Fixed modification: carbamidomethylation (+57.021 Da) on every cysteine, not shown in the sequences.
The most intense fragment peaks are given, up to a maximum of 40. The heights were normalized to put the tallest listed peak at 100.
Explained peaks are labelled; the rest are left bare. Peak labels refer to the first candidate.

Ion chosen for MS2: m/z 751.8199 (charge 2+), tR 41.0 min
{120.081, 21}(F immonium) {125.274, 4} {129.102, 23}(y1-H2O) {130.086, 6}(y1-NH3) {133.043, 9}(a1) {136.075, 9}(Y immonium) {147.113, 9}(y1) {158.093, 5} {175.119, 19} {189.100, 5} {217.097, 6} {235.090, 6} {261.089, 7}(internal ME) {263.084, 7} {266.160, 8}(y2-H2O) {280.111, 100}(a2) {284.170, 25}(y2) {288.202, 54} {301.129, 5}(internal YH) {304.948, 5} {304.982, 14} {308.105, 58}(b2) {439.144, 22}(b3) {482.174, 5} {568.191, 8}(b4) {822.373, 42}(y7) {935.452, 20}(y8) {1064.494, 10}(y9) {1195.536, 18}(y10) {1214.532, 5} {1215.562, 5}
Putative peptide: CFMEISNSSYHK
How sure: very high, 99%
Modifications: only the fixed ones; Chemical formula: C64H95N17O21S2; Monoisotopic mass: 1501.6330 Da; Neutral mass: 1501.625 Da; Stretches of unproven order: C1-F2, S6-Y10

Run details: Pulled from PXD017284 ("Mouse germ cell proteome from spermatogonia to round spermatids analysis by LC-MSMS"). Material from Mus musculus was analysed. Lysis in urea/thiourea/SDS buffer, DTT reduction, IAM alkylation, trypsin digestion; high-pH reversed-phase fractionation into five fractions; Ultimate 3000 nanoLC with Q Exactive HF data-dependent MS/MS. Experimental condition: material: male germ cells; fraction: fraction 3. enzyme=trypsin. Peptides were fragmented with HCD and the spectra were recorded on Q Exactive HF.